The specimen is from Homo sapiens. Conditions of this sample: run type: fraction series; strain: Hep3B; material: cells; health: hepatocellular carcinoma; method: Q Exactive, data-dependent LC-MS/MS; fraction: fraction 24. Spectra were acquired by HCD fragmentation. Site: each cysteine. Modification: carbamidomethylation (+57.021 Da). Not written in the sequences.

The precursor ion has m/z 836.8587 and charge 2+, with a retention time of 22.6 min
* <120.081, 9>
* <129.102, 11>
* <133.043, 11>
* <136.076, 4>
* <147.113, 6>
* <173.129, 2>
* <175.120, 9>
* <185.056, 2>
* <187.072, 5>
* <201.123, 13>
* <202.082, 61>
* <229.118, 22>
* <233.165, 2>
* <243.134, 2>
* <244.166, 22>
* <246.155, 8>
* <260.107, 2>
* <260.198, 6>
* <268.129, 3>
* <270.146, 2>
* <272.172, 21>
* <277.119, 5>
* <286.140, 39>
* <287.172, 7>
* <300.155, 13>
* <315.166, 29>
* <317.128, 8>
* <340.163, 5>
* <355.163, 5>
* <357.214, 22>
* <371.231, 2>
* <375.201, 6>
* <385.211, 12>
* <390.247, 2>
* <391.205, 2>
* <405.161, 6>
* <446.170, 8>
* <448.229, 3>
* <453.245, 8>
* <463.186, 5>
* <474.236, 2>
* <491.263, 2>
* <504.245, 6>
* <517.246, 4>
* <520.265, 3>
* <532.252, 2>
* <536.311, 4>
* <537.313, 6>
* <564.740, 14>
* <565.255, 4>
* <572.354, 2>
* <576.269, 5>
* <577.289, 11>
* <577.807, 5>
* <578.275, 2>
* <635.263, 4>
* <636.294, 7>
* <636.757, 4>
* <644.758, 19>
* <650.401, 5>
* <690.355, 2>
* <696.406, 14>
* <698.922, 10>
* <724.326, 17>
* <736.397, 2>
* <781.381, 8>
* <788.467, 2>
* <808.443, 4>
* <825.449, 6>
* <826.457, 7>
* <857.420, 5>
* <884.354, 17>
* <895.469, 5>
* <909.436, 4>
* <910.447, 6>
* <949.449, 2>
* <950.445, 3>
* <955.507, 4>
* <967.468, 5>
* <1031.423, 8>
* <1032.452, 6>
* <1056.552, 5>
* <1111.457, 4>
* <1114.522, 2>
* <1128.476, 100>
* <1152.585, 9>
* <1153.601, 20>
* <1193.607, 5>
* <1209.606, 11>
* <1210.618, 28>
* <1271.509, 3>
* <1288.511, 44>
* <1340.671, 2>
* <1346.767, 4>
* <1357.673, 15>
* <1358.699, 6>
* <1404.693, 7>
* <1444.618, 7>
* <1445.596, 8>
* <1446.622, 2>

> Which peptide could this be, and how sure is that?
VEGVCPFCGYEEAR (very strong, 99%)

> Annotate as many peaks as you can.
120.081: Imm-F, 133.043: Imm-C(cam), 136.076: Imm-Y, 175.120: y1, 201.123: a2, 229.118: b2, 246.155: y2, 268.129: b3-H2O, 286.140: b3, 317.128: int. GVC, 357.214: a4, 375.201: y3, 385.211: b4, 405.161: int. CPF, 446.170: int. EGVC, 504.245: y4, 564.740: y9²⁺, 644.758: y10²⁺, 724.326: y6, 884.354: y7, 1031.423: y8, 1111.457: y9-NH3, 1128.476: y9, 1288.511: y10, 1444.618: y12
Likely co-fragmented peptide: SNIFGPTEEPQNIPK (2+, m/z 835.92): 147.113: y1, 202.082: b2, 244.166: y2, 315.166: b3, 696.406: y6, 825.449: y7, 1152.585: y10, 1209.606: y11